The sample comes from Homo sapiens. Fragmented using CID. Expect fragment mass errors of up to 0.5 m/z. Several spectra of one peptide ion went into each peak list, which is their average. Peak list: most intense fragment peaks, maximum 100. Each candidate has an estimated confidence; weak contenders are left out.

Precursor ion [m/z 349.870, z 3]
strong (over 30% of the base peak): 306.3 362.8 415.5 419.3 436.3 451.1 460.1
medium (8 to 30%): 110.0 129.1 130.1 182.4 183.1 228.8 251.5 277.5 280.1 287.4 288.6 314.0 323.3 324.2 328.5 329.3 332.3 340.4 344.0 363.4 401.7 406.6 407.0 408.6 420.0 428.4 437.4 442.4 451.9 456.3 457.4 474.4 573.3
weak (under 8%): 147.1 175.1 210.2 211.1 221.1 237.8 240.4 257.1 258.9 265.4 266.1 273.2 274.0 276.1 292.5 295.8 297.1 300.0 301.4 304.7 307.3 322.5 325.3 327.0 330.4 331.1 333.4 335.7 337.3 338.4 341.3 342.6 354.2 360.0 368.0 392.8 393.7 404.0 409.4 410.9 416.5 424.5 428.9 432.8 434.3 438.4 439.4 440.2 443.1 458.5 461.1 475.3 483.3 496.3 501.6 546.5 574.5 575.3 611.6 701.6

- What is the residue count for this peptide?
  9 residues in total.

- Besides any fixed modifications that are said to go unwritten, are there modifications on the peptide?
  Yes, the peptide is modified: cyclisation to pyroglutamate on Q1.

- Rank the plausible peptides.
  1. Q[Gln->pyro-Glu]VLLHQQAK (0.98)

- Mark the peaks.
  129.1 y_1-H2O, 280.1 y_7³⁺, 306.3 y_5²⁺, 324.2 b_3, 329.3 y_3-NH3, 362.8 y_6²⁺, 407.0 b_7-H2O²⁺, 419.3 y_7²⁺, 451.1 b_8²⁺, 474.4 y_4, 475.3 y_4+i